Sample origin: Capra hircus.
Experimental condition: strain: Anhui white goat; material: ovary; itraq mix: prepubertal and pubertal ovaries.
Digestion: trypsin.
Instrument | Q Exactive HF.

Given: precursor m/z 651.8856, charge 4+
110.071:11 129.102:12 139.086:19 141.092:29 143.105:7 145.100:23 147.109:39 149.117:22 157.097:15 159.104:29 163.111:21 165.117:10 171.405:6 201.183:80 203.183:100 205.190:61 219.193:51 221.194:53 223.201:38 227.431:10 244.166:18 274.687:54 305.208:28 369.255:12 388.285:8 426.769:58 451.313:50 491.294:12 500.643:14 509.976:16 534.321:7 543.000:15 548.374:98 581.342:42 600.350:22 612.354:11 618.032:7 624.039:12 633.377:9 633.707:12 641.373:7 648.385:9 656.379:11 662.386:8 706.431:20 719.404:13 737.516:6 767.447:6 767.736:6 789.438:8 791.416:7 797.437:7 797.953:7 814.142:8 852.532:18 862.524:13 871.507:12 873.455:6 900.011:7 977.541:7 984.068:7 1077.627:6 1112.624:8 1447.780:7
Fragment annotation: [(451.313, "y1 +K(itraq8)"), (548.374, "y2 +P"), (274.687, "y2^2"), (706.431, "y4 +SA"), (862.524, "y6 +GV"), (977.541, "y7 +D"), (737.516, "b1 +(itraq8)-K(itraq8)"), (369.255, "b1^2"), (852.532, "b2 +D"), (426.769, "b2^2"), (491.294, "b3^2 +E"), (509.976, "b5^3 +NK(itraq8)"), (543.000, "b6^3 +V"), (871.507, "b7^2 +D"), (581.342, "b7^3"), (900.011, "b8^2 +G"), (600.350, "b8^3"), (633.377, "b9^3 +V"), (662.386, "b10^3 +S"), (1077.627, "b4-18"), (984.068, "b10-18^2"), (791.416, "DENK(itraq8) internal"), (305.208, "tag ion"), (633.707, "b9^3 isotope")]
Candidate: (itraq8)-K(itraq8)DENK(itraq8)VDGVSAPK(itraq8) selected as M+1 (85%)
Chemical formula: C86[13C]28H195N29[15N]4O34; Intensity explained: 40%; Backbone bonds with an ion: 11 of 12; Source protein: Eukaryotic translation initiation factor 4B (EIF4B, A0A452ECI7); Location: 530-542; Precursor neutral mass: 2603.513 Da (M+1 peak)